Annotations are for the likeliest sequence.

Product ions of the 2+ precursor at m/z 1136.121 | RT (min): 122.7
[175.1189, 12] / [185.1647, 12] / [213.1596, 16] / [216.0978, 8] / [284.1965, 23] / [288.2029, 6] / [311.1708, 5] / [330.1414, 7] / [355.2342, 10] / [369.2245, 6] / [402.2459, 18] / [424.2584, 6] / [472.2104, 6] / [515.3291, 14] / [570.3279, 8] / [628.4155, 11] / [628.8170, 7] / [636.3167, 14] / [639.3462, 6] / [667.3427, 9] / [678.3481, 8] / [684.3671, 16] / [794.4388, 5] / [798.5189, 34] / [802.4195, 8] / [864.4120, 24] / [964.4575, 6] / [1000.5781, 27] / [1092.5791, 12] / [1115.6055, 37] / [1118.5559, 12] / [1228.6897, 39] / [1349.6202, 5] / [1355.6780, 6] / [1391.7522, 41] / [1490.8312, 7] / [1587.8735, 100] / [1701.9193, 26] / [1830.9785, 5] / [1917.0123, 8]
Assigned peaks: y1 +R at 175.1189, y2 +L at 288.2029, y3 +N at 402.2459, y4 +L at 515.3291, y5 +L at 628.4155, y7 +GL at 798.5189, y9 +SD at 1000.5781, y10 +D at 1115.6055, y11 +L at 1228.6897, y12 +Y at 1391.7522, y13 +V at 1490.8312, y14 +P at 1587.8735, y14^2+ at 794.4388, y15 +N at 1701.9193, y17 +SQ at 1917.0123, b2 +VI at 213.1596, b3 +A at 284.1965, b4 +A at 355.2342, b6 +SQ at 570.3279, b7 +N at 684.3671, b5-18 at 424.2584, b7-17 at 667.3427, a2 at 185.1647, internal SQ at 216.0978, internal NPV at 311.1708, internal SQN at 330.1414
Possible peptides:
1. VIAASQNPVYLDSDGLLLNLR: almost certain
Modifications: none
Formula: C101H167N27O32
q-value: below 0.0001
From protein: Prohibitin (NEMVEDRAFT_v1g242223, A7S1L7)
Order not fixed by the main ion series: V1-I2, S5-Q6, S13-D14, G15-L16

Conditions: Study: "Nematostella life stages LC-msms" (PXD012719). Organism of origin: Nematostella vectensis. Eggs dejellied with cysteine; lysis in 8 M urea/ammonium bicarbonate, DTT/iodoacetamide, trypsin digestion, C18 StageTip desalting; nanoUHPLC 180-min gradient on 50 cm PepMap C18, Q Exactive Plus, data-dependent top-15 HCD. Enzyme used for proteolysis: trypsin. Which fragmentation method? HCD.